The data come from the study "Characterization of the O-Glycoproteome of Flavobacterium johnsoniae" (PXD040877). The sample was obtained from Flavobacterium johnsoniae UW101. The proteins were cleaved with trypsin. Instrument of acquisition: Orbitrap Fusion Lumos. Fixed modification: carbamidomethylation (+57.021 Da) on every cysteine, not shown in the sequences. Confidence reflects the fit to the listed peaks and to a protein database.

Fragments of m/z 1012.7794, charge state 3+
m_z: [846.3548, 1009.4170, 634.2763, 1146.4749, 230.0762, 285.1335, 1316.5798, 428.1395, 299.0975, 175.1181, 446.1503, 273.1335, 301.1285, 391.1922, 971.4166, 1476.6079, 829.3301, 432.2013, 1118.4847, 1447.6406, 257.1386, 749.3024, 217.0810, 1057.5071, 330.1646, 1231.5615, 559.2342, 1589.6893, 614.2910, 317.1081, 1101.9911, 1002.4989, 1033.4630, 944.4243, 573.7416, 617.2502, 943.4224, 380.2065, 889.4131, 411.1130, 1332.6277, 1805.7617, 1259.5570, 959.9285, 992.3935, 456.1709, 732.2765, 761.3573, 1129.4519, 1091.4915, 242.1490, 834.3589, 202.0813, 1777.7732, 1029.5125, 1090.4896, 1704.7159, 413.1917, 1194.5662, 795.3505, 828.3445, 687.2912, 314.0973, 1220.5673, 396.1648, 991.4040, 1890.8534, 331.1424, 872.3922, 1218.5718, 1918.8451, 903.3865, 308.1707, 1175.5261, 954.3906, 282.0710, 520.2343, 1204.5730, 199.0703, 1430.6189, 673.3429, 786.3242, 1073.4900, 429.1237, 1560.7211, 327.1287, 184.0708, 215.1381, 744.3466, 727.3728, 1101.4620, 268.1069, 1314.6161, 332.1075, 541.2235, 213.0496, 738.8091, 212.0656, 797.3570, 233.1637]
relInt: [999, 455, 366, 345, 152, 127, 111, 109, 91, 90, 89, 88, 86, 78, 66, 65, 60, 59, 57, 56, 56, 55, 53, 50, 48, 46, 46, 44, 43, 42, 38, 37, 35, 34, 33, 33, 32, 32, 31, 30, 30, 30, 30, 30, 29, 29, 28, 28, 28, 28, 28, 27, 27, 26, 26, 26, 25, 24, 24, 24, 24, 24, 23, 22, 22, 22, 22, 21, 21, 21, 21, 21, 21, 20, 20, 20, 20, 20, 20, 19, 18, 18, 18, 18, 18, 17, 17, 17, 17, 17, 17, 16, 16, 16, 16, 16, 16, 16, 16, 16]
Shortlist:
* NDSELQFHFLTDLCGIHYPDNESER (firm, 99%)
Calculated mass: 3035.3356 Da | Intensity explained: 89% | Protein match: NADH-quinone oxidoreductase subunit C (nuoC, A5FKI8) | Location: 48-72 | Taxon: Flavobacterium johnsoniae | Neutral mass: 3035.316 Da
Interpreted peaks:
y1: 175.1181
internal SE-H2O: 199.0703
a2: 202.0813
b2-H2O: 212.0656
b2-NH3: 213.0496
internal LT: 215.1381
internal SE: 217.0810
b2: 230.0762
internal LQ: 242.1490
internal FH-CO: 257.1386
internal HY-CO: 273.1335
internal FH: 285.1335
b3-H2O: 299.0975
internal HY: 301.1285
internal GIH: 308.1707
internal DSE-H2O: 314.0973
b3: 317.1081
internal PDN: 327.1287
internal SEL: 330.1646
internal LCG: 331.1424
internal DSE: 332.1075
y3: 391.1922
internal QFH: 413.1917
b4-H2O: 428.1395
b4-NH3: 429.1237
internal FHF: 432.2013
b4: 446.1503
internal PDNE: 456.1709
y4: 520.2343
b5-H2O: 541.2235
b5: 559.2342
y9²⁺: 573.7416
y5-NH3: 617.2502
y5: 634.2763
b6: 687.2912
y6-NH3: 732.2765
y12²⁺: 738.8091
y6: 749.3024
y13²⁺: 795.3505
y7-H2O: 828.3445
y7-NH3: 829.3301
b7: 834.3589
y7: 846.3548
y15²⁺: 903.3865
a8: 943.4224
a8 13C: 944.4243
b8-NH3: 954.3906
y16²⁺: 959.9285
b8: 971.4166
y8-H2O: 991.4040
y8-NH3: 992.3935
y8: 1009.4170
y17²⁺: 1033.4630
a9: 1090.4896
a9 13C: 1091.4915
b9-NH3: 1101.4620
y18²⁺: 1101.9911
b9: 1118.4847
y9-NH3: 1129.4519
y9: 1146.4749
y19²⁺: 1175.5261
b10: 1231.5615
y10: 1259.5570
b11-H2O: 1314.6161
y11: 1316.5798
b12-NH3: 1430.6189
b12: 1447.6406
y12: 1476.6079
b13: 1560.7211
y13: 1589.6893
y14: 1704.7159
b15: 1777.7732
y15: 1805.7617
b16: 1890.8534
y16: 1918.8451